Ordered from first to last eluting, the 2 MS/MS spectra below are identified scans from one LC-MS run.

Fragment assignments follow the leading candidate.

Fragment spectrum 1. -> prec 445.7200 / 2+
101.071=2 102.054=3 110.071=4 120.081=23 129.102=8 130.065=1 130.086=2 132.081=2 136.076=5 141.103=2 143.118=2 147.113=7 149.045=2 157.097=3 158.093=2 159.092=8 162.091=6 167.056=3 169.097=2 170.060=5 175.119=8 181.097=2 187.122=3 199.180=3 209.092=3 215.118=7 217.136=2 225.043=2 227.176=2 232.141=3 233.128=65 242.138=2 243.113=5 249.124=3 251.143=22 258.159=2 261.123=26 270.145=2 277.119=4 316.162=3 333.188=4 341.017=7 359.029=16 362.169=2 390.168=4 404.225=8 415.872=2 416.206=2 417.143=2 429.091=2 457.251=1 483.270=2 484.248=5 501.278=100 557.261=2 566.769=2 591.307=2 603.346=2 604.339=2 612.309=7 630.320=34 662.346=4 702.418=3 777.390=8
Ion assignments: 175.12 y1 +R | 232.14 y2 +G | 333.19 y3 +T | 404.23 y4 +A | 501.28 y5 +P | 251.14 y5++ | 630.32 y6 +E | 777.39 y7 +F | 261.12 b2 +(+42.01)-AF | 390.17 b3 +E | 158.09 y1-NH3 | 316.16 y3-NH3 | 483.27 y5-H2O | 484.25 y5-NH3 | 242.14 y5-H2O++ | 612.31 y6-H2O | 243.11 b2-H2O | 233.13 a2 | 362.17 a3 | 141.10 int PA-CO | 169.10 int PA | 249.12 int FE-CO | 270.15 int PAT | 277.12 int FE | 102.05 E immonium | 120.08 F immonium
ID: (+42.01)-AFEPATGR
Confidence: high

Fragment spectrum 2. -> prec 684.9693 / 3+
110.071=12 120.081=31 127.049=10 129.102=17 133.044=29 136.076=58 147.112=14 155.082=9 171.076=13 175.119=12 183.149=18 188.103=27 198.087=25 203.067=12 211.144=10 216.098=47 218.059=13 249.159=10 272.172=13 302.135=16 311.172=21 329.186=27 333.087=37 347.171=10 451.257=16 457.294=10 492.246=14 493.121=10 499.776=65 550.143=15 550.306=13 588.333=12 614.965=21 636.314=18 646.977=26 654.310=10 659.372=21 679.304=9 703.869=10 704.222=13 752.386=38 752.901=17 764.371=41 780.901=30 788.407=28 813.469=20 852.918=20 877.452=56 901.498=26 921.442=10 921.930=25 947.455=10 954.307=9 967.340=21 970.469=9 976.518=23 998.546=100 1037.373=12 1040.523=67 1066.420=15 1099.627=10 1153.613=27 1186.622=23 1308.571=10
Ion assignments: 175.12 y1 +R | 272.17 y2 +P | 457.29 y4 +KG | 588.33 y5 +M | 659.37 y6 +A | 788.41 y7 +E | 901.50 y8 +L | 451.26 y8++ | 998.55 y9 +P | 499.78 y9++ | 550.31 y10++ +T | 1186.62 y11 +S | 703.87 y13++ +GY | 752.39 y14++ +P | 780.90 y15++ +G | 218.06 b2 +C(+57.02)G | 333.09 b3 +N(+0.98) | 493.12 b4 +C(+57.02) | 550.14 b5 +G | 704.22 b7 +PG | 954.31 b9 +YS | 133.04 a1 | 679.30 prec-NH3+++ | 155.08 int GP | 183.15 int PL-CO | 211.14 int PL | 136.08 Y immonium
ID: C(+57.02)GN(+0.98)C(+57.02)GPGYSTPLEAMKGPR
Confidence: high

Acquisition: In terms of species, the sample is from Homo sapiens. Protease for the digest: trypsin. Fragmentation | HCD.